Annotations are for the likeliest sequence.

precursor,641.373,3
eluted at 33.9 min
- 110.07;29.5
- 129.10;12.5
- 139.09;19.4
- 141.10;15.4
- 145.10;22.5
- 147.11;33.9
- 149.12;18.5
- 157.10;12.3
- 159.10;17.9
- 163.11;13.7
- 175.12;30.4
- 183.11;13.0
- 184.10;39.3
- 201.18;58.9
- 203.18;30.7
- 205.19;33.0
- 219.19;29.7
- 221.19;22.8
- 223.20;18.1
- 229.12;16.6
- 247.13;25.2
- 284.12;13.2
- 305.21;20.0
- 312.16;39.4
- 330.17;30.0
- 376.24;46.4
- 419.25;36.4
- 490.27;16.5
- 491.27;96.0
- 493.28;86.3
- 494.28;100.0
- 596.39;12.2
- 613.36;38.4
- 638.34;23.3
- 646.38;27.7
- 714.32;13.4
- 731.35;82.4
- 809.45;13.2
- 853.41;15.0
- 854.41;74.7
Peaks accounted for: y1 175.12, y6 731.35, b1 419.25, b3 646.38, b5^2 596.39, y6-NH3 714.32, b9-NH3^2 809.45, cleaved tag 305.21
Proposed sequence: [iTRAQ8plex]-NLNLK[iTRAQ8plex]PGEC[Carbamidomethyl]LR - 60%
Measured neutral mass: 1921.097 Da

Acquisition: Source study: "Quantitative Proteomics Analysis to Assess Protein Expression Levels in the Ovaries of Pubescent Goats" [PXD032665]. Organism(s): Capra hircus. Sample details: strain: Anhui white goat; material: ovary; itraq mix: prepubertal and pubertal ovaries. The protease here was trypsin. Instrument of acquisition: Q Exactive HF.